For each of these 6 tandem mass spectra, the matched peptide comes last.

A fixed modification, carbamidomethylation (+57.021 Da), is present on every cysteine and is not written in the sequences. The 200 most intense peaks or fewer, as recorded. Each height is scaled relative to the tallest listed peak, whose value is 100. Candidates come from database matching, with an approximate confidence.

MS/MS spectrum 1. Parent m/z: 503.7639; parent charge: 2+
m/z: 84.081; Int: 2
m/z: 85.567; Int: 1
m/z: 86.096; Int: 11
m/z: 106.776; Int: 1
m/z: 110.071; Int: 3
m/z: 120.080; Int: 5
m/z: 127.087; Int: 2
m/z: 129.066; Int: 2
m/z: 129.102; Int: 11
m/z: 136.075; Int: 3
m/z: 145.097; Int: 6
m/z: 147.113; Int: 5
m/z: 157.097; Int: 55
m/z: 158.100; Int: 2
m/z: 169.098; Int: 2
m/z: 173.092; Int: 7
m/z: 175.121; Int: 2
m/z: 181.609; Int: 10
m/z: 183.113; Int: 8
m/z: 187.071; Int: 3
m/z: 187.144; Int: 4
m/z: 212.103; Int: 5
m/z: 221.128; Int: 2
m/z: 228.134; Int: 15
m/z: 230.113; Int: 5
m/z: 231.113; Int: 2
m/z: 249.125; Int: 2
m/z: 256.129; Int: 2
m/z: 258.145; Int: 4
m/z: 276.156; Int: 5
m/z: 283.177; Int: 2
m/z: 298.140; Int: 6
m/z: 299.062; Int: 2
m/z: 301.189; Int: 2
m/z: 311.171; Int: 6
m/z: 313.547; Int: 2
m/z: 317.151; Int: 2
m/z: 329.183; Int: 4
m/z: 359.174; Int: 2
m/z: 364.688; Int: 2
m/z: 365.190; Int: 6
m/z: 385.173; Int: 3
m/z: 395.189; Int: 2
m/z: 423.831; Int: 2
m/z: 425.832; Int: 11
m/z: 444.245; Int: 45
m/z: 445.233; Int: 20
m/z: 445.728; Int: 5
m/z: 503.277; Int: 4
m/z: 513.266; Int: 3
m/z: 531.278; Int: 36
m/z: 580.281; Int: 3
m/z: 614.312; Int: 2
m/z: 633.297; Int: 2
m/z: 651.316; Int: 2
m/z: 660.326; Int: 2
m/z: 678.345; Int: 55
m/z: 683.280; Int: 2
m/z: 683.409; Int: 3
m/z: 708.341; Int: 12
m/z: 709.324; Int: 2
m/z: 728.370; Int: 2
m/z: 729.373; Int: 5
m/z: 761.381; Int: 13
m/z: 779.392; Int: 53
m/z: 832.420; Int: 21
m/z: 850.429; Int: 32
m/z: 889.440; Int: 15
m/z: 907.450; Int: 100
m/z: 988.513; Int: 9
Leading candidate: VGATFSPAEK - confident, 99%
Theoretical neutral mass: 1005.5131 Da | Mass error: +0.1 ppm | Cleavages seen: 8 of 9 | Source protein: Major outer sheath protein (TDE_0405, F7IWF6)
Assigned peaks:
- 147.113: y1
- 276.156: y2
- 444.245: y4
- 531.278: y5
- 678.345: y6
- 779.392: y7
- 850.429: y8
- 907.450: y9
- 157.097: b2
- 228.134: b3
- 329.183: b4
- 258.145: y2-H2O
- 513.266: y5-H2O
- 761.381: y7-H2O
- 832.420: y8-H2O
- 889.440: y9-H2O
- 311.171: b4-H2O
- 129.102: a2
- 301.189: a4
- 129.066: internal GA
- 145.097: internal AT-CO
- 169.098: internal PA
- 173.092: internal AT
- 212.103: internal GAT-H2O
- 221.128: internal TF-CO
- 230.113: internal GAT
- 231.113: internal TF-H2O
- 249.125: internal TF
- 256.129: internal SPA
- 298.140: internal PAE
- 385.173: internal SPAE
- 84.081: immonium K-NH3
- 120.080: immonium F
- 158.100: b2 iso1

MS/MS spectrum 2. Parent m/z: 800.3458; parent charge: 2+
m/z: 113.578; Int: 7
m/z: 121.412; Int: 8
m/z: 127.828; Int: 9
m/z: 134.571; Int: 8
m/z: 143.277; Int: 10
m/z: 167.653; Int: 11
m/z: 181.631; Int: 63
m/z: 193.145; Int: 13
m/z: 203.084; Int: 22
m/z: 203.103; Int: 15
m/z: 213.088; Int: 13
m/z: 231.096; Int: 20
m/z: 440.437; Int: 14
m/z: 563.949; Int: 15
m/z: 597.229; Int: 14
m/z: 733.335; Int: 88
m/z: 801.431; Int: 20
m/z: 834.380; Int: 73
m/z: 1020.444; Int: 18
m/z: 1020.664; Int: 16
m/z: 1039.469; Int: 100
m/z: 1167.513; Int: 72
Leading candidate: MATEEGFTPSEGSEK - probable, 90%
Theoretical neutral mass: 1598.6770 Da | Mass error: +0.0 ppm | Cleavages seen: 4 of 14 | Source protein: Flagellar filament outer layer protein (flaA, Q73M00)
Assigned peaks:
- 733.335: y7
- 834.380: y8
- 1167.513: y11
- 203.084: b2
- 1020.444: y10-H2O
- 203.103: internal TE-CO
- 213.088: internal TE-H2O
- 231.096: internal TE

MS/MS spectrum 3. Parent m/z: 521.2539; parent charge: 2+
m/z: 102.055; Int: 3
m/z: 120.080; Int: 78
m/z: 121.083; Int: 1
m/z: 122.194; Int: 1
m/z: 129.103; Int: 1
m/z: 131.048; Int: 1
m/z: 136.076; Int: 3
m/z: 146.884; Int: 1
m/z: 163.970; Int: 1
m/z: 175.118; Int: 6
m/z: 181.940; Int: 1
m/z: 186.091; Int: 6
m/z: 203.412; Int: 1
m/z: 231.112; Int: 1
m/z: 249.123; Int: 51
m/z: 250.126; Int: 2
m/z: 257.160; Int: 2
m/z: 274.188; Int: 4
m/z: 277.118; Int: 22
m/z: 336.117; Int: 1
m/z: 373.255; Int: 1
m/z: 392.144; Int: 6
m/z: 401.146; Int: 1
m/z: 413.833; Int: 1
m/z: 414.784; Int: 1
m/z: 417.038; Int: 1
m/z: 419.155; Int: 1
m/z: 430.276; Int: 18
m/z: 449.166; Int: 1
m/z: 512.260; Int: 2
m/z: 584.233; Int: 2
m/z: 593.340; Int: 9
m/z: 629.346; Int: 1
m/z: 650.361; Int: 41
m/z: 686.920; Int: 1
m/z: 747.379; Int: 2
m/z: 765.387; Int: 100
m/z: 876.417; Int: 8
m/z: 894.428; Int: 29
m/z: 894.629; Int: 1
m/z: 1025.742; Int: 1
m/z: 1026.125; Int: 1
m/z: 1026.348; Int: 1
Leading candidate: FEDGYGVVR - confident, 99%
Theoretical neutral mass: 1040.4927 Da | Mass error: +0.5 ppm | Cleavages seen: 8 of 8 | Source protein: Flagellar filament outer layer protein (flaA, Q73M00)
Assigned peaks:
- 175.118: y1
- 274.188: y2
- 373.255: y3
- 430.276: y4
- 593.340: y5
- 650.361: y6
- 765.387: y7
- 894.428: y8
- 277.118: b2
- 392.144: b3
- 449.166: b4
- 257.160: y2-NH3
- 747.379: y7-H2O
- 876.417: y8-H2O
- 249.123: a2
- 336.117: internal DGY
- 102.055: immonium E
- 120.080: immonium F
- 136.076: immonium Y
- 121.083: immonium F iso1
- 250.126: a2 iso1

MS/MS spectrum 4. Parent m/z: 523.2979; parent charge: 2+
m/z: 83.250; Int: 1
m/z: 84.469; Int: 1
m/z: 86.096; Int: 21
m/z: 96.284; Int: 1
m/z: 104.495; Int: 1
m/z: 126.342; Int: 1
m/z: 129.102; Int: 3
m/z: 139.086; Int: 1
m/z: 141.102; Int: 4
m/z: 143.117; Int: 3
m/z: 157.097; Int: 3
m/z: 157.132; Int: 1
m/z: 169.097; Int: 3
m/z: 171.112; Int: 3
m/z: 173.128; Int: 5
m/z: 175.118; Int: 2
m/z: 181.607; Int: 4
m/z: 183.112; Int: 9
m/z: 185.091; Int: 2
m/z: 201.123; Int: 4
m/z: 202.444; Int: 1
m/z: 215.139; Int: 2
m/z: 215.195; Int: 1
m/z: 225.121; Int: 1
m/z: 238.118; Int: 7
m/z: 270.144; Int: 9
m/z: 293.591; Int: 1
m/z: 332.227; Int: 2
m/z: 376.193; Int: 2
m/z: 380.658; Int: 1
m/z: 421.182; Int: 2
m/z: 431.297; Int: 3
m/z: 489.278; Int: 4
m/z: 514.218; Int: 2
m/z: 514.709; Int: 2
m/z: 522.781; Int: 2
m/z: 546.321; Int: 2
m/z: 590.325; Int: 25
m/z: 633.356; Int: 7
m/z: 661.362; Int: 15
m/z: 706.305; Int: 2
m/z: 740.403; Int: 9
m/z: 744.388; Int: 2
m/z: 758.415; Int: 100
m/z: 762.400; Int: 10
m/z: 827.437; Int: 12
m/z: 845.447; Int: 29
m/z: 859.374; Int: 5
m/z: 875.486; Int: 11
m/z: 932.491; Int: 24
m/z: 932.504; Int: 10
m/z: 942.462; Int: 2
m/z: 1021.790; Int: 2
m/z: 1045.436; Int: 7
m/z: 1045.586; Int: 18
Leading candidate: LGLESDVGKK - confident, 99%
Theoretical neutral mass: 1044.5815 Da | Mass error: -0.3 ppm | Cleavages seen: 7 of 9 | Source protein: Outer membrane protein beta-barrel domain-containing protein (TDE_2508, Q73JV3)
Assigned peaks:
- 332.227: y3
- 431.297: y4
- 546.321: y5
- 633.356: y6
- 762.400: y7
- 875.486: y8
- 932.504: y9
- 171.112: b2
- 129.102: y1-H2O
- 744.388: y7-H2O
- 143.117: a2
- 1045.586: precursor
- 86.096: immonium L/I

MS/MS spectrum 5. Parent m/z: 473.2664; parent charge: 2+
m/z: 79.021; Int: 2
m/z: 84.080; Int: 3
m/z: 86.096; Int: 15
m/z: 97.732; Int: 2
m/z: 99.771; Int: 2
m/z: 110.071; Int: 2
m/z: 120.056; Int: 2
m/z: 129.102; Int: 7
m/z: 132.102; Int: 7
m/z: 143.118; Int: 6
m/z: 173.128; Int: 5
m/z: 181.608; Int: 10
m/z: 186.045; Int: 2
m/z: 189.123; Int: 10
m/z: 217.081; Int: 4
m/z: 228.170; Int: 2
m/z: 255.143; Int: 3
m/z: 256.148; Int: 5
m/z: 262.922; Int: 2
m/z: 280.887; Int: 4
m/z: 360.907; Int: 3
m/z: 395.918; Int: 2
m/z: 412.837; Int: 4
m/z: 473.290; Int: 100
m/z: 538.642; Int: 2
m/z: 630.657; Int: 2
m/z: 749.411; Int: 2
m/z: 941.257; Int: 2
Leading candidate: VKEALSEGL - probable, 90%
Theoretical neutral mass: 944.5179 Da | Mass error: +0.4 ppm | Cleavages seen: 3 of 8 | Source protein: Lipoprotein (TDE_0731, Q73PR5)
Assigned peaks:
- 132.102: y1
- 189.123: y2
- 228.170: b2
- 84.080: immonium K-NH3
- 86.096: immonium L/I

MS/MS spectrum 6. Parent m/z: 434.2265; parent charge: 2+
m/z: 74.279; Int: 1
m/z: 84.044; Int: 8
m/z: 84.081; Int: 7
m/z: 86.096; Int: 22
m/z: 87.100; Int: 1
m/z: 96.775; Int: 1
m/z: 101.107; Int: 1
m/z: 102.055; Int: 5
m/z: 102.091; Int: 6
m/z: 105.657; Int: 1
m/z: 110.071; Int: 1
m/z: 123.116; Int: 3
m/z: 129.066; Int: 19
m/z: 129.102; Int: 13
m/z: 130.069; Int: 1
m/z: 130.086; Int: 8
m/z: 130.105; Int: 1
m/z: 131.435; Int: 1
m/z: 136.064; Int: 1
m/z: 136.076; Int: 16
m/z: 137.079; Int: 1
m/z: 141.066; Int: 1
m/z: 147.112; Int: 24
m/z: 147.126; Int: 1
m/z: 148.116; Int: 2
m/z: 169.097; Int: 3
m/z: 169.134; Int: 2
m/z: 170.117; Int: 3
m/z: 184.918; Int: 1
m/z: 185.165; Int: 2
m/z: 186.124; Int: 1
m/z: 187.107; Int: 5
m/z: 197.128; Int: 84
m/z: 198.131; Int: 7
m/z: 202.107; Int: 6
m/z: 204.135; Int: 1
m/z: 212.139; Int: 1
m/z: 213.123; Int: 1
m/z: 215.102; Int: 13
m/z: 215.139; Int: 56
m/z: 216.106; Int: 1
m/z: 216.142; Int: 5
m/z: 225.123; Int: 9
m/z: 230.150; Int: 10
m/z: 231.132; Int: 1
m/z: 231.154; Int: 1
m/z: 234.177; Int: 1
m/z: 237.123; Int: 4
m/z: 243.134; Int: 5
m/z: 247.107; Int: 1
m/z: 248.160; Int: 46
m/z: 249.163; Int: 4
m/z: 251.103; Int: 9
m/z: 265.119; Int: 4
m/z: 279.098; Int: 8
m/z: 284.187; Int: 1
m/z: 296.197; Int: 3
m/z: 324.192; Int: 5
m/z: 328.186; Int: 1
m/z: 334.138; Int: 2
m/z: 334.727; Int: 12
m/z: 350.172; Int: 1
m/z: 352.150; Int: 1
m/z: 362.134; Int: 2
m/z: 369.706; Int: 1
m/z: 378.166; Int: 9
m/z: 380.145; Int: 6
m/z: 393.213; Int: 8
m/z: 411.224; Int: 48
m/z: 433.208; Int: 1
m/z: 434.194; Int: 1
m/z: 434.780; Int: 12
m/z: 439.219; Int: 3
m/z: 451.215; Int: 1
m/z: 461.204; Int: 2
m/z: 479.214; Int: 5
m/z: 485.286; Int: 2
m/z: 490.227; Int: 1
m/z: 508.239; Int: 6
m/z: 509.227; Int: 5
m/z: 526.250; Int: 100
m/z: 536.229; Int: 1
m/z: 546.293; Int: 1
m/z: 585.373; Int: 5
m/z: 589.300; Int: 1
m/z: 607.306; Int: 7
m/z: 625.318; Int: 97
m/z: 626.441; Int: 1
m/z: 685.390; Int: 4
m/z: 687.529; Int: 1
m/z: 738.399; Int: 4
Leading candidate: EIVDYTK - confident, 99%
Theoretical neutral mass: 866.4385 Da | Mass error: -0.1 ppm | Cleavages seen: 6 of 6 | Source protein: Flagellin (TDE_1475, Q73MN3)
Assigned peaks:
- 147.112: y1
- 248.160: y2
- 411.224: y3
- 526.250: y4
- 625.318: y5
- 738.399: y6
- 369.706: y6++
- 243.134: b2
- 129.102: y1-H2O
- 130.086: y1-NH3
- 230.150: y2-H2O
- 231.132: y2-NH3
- 393.213: y3-H2O
- 508.239: y4-H2O
- 509.227: y4-NH3
- 607.306: y5-H2O
- 225.123: b2-H2O
- 324.192: b3-H2O
- 439.219: b4-H2O
- 102.055: a1
- 215.139: a2
- 187.107: internal VD-CO
- 215.102: internal VD
- 237.123: internal YT-CO
- 247.107: internal YT-H2O
- 251.103: internal DY-CO
- 265.119: internal YT
- 279.098: internal DY
- 328.186: internal IVD
- 362.134: internal DYT-H2O
- 378.166: internal VDY
- 380.145: internal DYT
- 479.214: internal VDYT
- 84.044: immonium E-H2O
- 84.081: immonium K-NH3
- 86.096: immonium L/I
- 101.107: immonium K
- 136.076: immonium Y
- 87.100: immonium L/I iso1
- 130.105: y1-H2O iso1
- 137.079: immonium Y iso1
- 148.116: y1 iso1
- 216.106: internal VD iso1
- 216.142: a2 iso1
- 231.154: y2-H2O iso1
- 249.163: y2 iso1

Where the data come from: Protease used: trypsin. Acquisition was done on LTQ Orbitrap. Peaks come from MaxQuant's processed lists, in which most multiply charged fragments are given as 1+.